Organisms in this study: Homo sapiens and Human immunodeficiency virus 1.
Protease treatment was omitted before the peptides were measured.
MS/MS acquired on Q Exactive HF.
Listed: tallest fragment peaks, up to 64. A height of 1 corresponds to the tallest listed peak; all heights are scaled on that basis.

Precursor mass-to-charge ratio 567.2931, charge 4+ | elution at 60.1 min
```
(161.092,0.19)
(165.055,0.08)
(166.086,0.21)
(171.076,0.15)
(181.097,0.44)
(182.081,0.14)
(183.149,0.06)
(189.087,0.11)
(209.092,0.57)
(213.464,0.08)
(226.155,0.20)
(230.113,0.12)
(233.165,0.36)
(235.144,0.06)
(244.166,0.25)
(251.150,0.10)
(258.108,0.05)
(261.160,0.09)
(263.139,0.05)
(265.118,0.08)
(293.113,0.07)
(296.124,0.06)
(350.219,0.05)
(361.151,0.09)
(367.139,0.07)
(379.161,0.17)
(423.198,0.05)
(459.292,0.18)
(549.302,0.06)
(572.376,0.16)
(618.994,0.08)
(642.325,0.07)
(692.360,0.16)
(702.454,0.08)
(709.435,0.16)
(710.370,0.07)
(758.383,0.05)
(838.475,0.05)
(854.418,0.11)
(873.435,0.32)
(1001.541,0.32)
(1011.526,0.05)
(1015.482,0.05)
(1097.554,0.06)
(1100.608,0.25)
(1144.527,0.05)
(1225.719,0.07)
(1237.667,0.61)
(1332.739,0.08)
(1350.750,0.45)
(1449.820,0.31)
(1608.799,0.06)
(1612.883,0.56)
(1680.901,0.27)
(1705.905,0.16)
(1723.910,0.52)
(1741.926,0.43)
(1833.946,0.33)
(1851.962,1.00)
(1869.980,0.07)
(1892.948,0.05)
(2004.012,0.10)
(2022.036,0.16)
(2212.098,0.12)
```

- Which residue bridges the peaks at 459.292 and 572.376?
  Between the peaks lies a gap of 113.084, matching leucine or isoleucine (L/I), for which the residue mass is 113.084.

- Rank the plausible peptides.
  (-17.03)-QPSTQEYVLHVYEHLSKPK
Match probability: 0.99

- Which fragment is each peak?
  161.092 = internal ST-CO, 171.076 = internal ST-H2O, 181.097 = a2, 189.087 = internal ST, 209.092 = b2, 226.155 = y2-H2O, 230.113 = internal TQ, 235.144 = internal YV-CO, 244.166 = y2, 251.150 = internal LH, 258.108 = internal QE, 263.139 = internal YV, 265.118 = internal EY-CO, 293.113 = internal EY, 296.124 = b3, 350.219 = internal VLH, 379.161 = b4-H2O, 459.292 = y4, 572.376 = y5, 709.435 = y6, 838.475 = y7, 1001.541 = y8, 1100.608 = y9, 1237.667 = y10, 1332.739 = y11-H2O, 1350.750 = y11, 1449.820 = y12, 1612.883 = y13, 1723.910 = y14-H2O, 1741.926 = y14, 1851.962 = y15-H2O, 1869.980 = y15

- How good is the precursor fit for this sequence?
  The error is +0.1 ppm relative to the theoretical m/z of 567.2930.

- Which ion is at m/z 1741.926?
  The ion y14 gives the peak at m/z 1741.926; it corresponds to the last 14 residues (EYVLHVYEHLSKPK), charge 1+.